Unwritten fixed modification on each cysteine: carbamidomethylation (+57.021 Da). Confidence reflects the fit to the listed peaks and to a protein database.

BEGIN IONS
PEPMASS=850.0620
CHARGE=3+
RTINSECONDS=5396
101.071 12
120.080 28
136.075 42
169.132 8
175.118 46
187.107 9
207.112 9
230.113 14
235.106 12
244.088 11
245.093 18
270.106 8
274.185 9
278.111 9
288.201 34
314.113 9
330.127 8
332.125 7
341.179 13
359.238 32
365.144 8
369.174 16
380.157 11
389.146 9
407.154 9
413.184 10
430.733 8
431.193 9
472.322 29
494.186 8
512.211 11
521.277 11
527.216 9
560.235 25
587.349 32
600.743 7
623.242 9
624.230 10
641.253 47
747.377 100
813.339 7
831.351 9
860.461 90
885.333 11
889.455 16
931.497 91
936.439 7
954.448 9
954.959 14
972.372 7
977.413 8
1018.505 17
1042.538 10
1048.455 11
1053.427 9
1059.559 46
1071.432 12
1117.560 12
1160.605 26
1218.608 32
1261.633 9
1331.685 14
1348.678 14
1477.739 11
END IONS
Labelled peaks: [(747.377, "y6"), (931.497, "y8"), (860.461, "y7"), (641.253, "b5"), (1059.559, "y9"), (175.118, "y1"), (136.075, "imm Y"), (288.201, "y2"), (359.238, "y3"), (587.349, "y5"), (472.322, "y4"), (120.080, "imm F"), (1160.605, "y10"), (560.235, "PM(ox)SVE internal"), (245.093, "PM(ox) internal"), (1348.678, "y12"), (230.113, "TQ internal"), (235.106, "b2"), (1071.432, "b9"), (101.071, "imm Q"), (521.277, "y9-H2O++"), (380.157, "b3-H2O"), (885.333, "b7"), (1477.739, "y13"), (512.211, "b4"), (624.230, "b5-NH3"), (1042.538, "y9-NH3"), (954.448, "y17++"), (1053.427, "b9-H2O"), (278.111, "YN internal"), (623.242, "b5-H2O"), (314.113, "PM(ox)S-H2O internal"), (187.107, "SV internal"), (389.146, "LCD internal"), (207.112, "a2"), (431.193, "PM(ox)SV internal"), (407.154, "YNE internal"), (430.733, "y7++"), (494.186, "SYNE internal"), (365.144, "SYN internal"), (972.372, "b8"), (332.125, "PM(ox)S internal")]
Sequence: FSYNEPM(ox)SVESTTQALCDLALR
Estimated confidence: very high
Precursor mass error: +0.8 ppm
Cleavages seen: 17 of 21
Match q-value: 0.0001
Neutral mass: 2547.164 Da
Residues the ladder does not order: F1-S2, Y3-N4, P6-M7, S11-T12

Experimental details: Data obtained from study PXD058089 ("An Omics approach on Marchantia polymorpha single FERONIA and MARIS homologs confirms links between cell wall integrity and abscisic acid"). In terms of species, the sample is from Marchantia polymorpha. Sample conditions: run type: fraction series; material: thallus with rhizoids; pooled conditions: Tak-1, Tak-2, Mpfer-1, Mpmri-1; extract: strong cation exchange fractionation; fraction: SCX fraction 7. Proteins were proteolysed with trypsin. How were the spectra acquired? On Q Exactive Plus, using HCD.